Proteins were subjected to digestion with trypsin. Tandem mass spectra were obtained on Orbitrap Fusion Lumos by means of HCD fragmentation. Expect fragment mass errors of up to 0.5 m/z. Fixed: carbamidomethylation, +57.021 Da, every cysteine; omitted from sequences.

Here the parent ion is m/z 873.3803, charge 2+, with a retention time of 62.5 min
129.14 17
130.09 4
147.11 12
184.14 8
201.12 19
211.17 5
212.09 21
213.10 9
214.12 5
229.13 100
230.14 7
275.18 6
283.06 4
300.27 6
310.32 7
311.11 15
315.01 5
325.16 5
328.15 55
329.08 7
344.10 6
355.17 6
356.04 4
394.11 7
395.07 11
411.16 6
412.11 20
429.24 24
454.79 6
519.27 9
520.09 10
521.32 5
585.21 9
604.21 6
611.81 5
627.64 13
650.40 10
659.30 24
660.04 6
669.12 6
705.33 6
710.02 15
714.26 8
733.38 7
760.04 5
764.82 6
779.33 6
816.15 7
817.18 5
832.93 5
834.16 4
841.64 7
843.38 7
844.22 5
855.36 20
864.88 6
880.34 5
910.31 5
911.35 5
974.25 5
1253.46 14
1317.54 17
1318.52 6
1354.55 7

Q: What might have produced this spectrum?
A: NNVTPDMMEEM(+15.99)YKK, high

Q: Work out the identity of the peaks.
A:
147.11  y1
275.18  y2
585.21  y4
714.26  y5
843.38  y6
1317.54  y10
659.30  y10++
710.02  y11++
229.13  b2
328.15  b3
429.24  b4
129.14  y1-H2O
650.40  y10-H2O++
211.17  b2-H2O
212.09  b2-NH3
311.11  b3-NH3
411.16  b4-H2O
412.11  b4-NH3
201.12  a2
300.27  a3
1318.52  y10 13C

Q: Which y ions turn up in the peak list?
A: y1, y2, y4, y5, y6, y10 and y11.